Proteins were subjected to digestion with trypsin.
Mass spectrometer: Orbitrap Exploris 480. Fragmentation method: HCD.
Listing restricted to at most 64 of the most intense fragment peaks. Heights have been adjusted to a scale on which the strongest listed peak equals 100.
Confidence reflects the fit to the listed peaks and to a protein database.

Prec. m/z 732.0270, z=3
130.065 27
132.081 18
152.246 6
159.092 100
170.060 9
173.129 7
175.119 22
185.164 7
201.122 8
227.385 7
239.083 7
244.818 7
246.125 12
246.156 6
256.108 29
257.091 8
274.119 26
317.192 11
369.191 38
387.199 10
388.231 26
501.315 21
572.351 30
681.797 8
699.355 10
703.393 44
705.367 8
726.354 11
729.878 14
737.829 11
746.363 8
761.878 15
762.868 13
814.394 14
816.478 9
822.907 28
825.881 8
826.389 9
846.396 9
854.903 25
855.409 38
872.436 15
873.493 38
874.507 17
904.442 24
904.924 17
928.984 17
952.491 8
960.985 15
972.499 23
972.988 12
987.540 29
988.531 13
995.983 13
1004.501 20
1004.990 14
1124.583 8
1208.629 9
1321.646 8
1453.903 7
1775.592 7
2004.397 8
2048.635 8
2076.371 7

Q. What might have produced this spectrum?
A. WSLVGEHNM[+15.9949]HNGLMAIAAAR
Posterior probability: 99%

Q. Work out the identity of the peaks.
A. 159.09: immonium W; 173.13: internal SL-CO; 175.12: y1+; 201.12: internal SL; 246.13: a2+; 246.16: y2+; 256.11: b2-H2O+; 274.12: b2+; 317.19: y3+; 369.19: b3-H2O+; 387.20: b3+; 388.23: y4+; 501.32: y5+; 572.35: y6+; 703.39: y7+; 726.35: precursor-NH3+++; 729.88: y14-CH4SO++; 737.83: b13-NH3++; 761.88: y14++; 816.48: y8+; 822.91: y16-CH4SO++; 826.39: y15++; 846.40: y16-NH3++; 854.90: y16++; 855.41: y16++ isotope; 872.44: y17-CH4SO++; 873.49: y9+; 904.44: y17++; 928.98: y18-CH4SO++; 960.99: y18++; 972.50: y19-CH4SO++; 987.54: y10+; 995.98: y19-NH3++; 1004.50: y19++; 1124.58: y11+

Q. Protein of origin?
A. UDP-N-acetylmuramate--L-alanyl-gamma-D-glutamyl-meso-2,6-diaminoheptandioate ligase (mpl, P37773, Escherichia coli), residues 273 to 292.

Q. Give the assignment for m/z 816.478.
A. mz=816.478; ion=y8+; description=the last 8 residues (LMAIAAAR), charge 1+

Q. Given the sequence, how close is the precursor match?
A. Expected m/z 732.0263; deviation +0.9 ppm.

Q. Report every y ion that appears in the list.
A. y1, y2, y3, y4, y5, y6, y7, y8, y9, y10, y11, y14, y15, y16, y17, y18 and y19.